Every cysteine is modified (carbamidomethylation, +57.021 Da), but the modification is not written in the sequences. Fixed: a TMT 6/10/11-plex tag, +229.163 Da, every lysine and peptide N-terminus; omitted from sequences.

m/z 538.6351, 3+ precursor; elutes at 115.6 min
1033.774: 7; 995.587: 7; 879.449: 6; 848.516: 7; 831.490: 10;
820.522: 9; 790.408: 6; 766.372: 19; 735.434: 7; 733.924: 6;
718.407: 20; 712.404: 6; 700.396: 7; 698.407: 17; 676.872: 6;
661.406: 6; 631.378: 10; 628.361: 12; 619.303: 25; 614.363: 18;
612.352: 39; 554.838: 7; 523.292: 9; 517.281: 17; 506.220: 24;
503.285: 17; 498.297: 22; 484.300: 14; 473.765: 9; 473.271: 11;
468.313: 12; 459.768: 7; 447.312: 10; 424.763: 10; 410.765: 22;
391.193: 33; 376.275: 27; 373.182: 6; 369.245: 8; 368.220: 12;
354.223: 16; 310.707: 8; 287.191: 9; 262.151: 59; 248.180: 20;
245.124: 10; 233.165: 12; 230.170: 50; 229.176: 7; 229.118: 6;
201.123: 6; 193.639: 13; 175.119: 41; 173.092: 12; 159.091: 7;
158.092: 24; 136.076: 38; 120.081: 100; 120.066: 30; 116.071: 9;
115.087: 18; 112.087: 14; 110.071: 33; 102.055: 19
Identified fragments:
E immonium	102.06
R-NH3 immonium	112.09
F immonium	120.08
Y immonium	136.08
y1-NH3	158.09
y1	175.12
b1(2+)	193.64
int(SL)	201.12
int(LD)	229.12
cleaved tag	230.17
y2-NH3	245.12
y2	262.15
b4(2+)	368.22
y3-H2O	373.18
y3	391.19
b5(2+)	424.76
b2-NH3	468.31
b6(2+)	498.30
y4	506.22
b7(2+)	554.84
b8(2+)	612.35
y5	619.30
b3-NH3	631.38
b9(2+)	676.87
b4-NH3	718.41
b4	735.43
y6	766.37
a5	820.52
b5-NH3	831.49
b5	848.52
y7	879.45
b6	995.59
Best candidate: RVYSLFLDESR (secure, 99%)
Molecular formula: C70[13C]4H117N18[15N]O21 | Precursor error: +3.6 ppm | Intensity explained: 62% | Protein: RuvB-like 2 (Ruvbl2, Q9WTM5) | Location: 428-438 | Organism: Mus musculus

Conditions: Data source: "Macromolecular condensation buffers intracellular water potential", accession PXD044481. Biological source: Mus musculus. Experimental condition: material: primary lung fibroblasts; tmt channels: control, hypoosmotic, hyperosmotic, low temperature, high temperature (duplicates) mixed in one run. Digestion: trypsin. Mass spectrometer Q Exactive, fragmentation HCD.